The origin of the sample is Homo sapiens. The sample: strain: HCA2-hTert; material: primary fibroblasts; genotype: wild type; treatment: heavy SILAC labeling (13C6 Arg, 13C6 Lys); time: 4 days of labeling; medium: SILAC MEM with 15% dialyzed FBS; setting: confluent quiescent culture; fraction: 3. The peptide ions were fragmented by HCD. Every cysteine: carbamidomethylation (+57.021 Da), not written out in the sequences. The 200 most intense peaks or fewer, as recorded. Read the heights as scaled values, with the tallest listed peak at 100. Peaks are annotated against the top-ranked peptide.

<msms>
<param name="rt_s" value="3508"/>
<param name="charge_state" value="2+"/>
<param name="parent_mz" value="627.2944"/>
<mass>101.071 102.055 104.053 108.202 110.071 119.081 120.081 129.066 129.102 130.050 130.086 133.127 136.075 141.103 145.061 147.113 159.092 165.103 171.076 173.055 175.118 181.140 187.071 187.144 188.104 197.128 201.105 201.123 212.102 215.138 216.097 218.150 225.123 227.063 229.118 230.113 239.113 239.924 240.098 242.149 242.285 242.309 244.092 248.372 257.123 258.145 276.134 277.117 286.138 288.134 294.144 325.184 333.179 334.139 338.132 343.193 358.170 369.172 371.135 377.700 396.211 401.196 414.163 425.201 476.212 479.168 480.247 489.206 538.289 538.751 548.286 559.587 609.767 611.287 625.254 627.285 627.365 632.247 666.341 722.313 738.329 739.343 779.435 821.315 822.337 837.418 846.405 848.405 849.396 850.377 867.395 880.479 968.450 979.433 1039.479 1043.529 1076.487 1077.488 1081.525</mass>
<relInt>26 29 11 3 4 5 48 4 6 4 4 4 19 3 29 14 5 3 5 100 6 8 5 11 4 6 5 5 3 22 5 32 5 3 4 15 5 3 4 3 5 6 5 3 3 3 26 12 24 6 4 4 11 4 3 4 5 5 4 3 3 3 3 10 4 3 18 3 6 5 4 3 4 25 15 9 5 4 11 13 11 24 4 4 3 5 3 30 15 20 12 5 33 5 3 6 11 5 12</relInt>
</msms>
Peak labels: 147.113 = y(1) +K; 218.150 = y(2) +A; 333.179 = y(3) +D; 480.247 = y(4) +F; 611.287 = y(5) +M; 739.343 = y(6) +Q; 867.395 = y(7) +Q; 968.450 = y(8) +T; 1081.525 = y(9) +L; 173.055 = b(1) +(+43.01)-E; 286.138 = b(2) +L; 129.102 = y(1)-H2O; 130.086 = y(1)-NH3; 201.123 = y(2)-NH3; 722.313 = y(6)-NH3; 849.396 = y(7)-H2O; 850.377 = y(7)-NH3; 425.201 = y(7)-H2O++; 476.212 = y(8)-NH3++; 369.172 = b(3)-H2O; 145.061 = a(1); 258.145 = a(2); 187.071 = int(DA); 187.144 = int(LT-CO); 197.128 = int(LT-H2O); 212.102 = int(TQ-H2O); 215.138 = int(LT); 230.113 = int(TQ); 257.123 = int(QQ); 334.139 = int(FDA); 358.170 = int(TQQ); 101.071 = Imm-Q; 102.055 = Imm-E; 104.053 = Imm-M; 120.081 = Imm-F
Proposed sequence: (+43.01)-ELTQQMFDAK
Confidence: 99%
Competing matches: nothing close
Modifications: carbamylation on the N-terminus; Matched intensity: 62%; Measured neutral mass: 1252.574 Da; Order taken from the database: none